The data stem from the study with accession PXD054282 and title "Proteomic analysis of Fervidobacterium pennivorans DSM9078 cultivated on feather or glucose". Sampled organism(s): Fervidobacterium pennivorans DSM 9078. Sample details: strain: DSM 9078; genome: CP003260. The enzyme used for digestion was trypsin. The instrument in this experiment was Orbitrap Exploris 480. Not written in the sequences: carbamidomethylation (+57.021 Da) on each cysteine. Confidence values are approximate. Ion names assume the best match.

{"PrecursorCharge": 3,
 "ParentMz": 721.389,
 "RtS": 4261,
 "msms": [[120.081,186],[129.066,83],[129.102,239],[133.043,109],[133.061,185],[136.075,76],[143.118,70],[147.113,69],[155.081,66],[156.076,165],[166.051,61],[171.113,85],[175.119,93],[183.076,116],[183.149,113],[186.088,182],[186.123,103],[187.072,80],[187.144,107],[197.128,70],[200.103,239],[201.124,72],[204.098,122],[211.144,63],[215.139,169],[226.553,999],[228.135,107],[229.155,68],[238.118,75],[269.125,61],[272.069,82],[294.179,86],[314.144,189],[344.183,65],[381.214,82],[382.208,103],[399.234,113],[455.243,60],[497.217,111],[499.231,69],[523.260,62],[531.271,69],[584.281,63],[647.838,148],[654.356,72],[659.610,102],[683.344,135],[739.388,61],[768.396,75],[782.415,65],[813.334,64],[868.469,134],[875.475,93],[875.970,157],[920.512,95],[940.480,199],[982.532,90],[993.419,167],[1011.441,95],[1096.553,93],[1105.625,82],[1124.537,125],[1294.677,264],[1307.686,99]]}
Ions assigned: 129.07 [b2]; 156.08 [y1]; 186.09 [b3]; 228.14 [internal-GLG]; 314.14 [b5]; 455.24 [y4]; 523.26 [b8-H2O]; 584.28 [y5]; 647.84 [y13²⁺]; 654.36 [b9]; 683.34 [y6]; 782.42 [y7]; 868.47 [y18²⁺]; 940.48 [y9]; 1096.55 [y11]; 1294.68 [y13]
Peptide: AGGAGLGGILTPTGVGTVVENGKH (almost certain, 99%)
Elemental formula: C93H156N28O31; Theoretical neutral mass: 2161.1491 Da; Cleavages seen: 13 of 23; Protein: 3-oxoacid CoA-transferase, A subunit (Ferpe_0536, H9UAY1); Position in protein: 107-130; Neutral mass: 2161.145 Da; Order not fixed by the main ion series: A1-G2, A4-G5, G7-I9, L10-T11, P12-T13, G14-V15, G16-T17, N21-K23